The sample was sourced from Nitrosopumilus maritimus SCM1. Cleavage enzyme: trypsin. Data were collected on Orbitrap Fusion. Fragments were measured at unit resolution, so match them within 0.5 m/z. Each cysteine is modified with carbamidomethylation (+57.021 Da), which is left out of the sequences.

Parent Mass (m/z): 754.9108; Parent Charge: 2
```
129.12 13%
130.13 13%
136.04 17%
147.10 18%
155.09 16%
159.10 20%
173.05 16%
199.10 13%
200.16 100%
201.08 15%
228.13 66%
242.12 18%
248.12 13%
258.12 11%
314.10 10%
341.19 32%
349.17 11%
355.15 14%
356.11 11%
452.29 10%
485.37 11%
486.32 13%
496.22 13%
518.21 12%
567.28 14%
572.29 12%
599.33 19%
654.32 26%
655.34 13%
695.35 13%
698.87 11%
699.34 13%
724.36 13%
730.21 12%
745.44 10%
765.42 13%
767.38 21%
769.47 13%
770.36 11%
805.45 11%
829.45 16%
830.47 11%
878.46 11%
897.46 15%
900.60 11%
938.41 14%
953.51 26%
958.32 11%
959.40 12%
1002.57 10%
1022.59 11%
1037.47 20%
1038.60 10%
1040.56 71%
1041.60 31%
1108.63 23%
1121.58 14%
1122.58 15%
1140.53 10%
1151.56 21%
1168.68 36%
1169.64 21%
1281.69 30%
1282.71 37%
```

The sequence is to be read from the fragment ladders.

Taking the precursor at m/z 754.9108 with its charge of 2+, we get a neutral mass of 1507.807 Da.

y ions in order from the C-terminus, measured from water plus a proton (19.018):
y1 147.10: +128.08 = K/Q
y2 248.12: +101.02 = T
y3 349.17: +101.05 = T
y4 496.22: +147.05 = F
y5 567.28: +71.06 = A
y6 654.32: +87.04 = S
y7 767.38: +113.06 = L/I
y8 953.51: +186.13 = W
y9 1040.56: +87.05 = S
y10 1168.68: +128.12 = K/Q
y11 1281.69: +113.01 = L/I
What is left from the last y ion to MH+: 227.12 = a gap that fits A + R, or K/Q + V, or L/I + N (order open)

The b-ion series, read from the N-terminus, with a start of 1.007 (one proton):
b2 228.13: +227.12 = a gap that fits A + R, or K/Q + V, or L/I + N (order open)
b3 341.19: +113.06 = L/I

From these steps alone: [227.12]L(K/Q)SWLSAFTT(K/Q). L is written for L/I.

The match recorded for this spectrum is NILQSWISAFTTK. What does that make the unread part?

NI accounts for the 227.12 gap (calc. 227.127).
The peptide's calculated mass is 1507.803 Da.

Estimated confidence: 99%
Marked peaks:
y1-H2O+: 129.12
y1+: 147.10
immonium W: 159.10
a2+: 200.16
b2+: 228.13
y2+: 248.12
b3+: 341.19
y3+: 349.17
b4-NH3+: 452.29
y4+: 496.22
y5+: 567.28
y6+: 654.32
y6+ isotope: 655.34
b6-H2O+: 724.36
y7+: 767.38
y8+: 953.51
y9+: 1040.56
y9+ isotope: 1041.60
y10-NH3+: 1151.56
y10+: 1168.68
y10+ isotope: 1169.64
y11+: 1281.69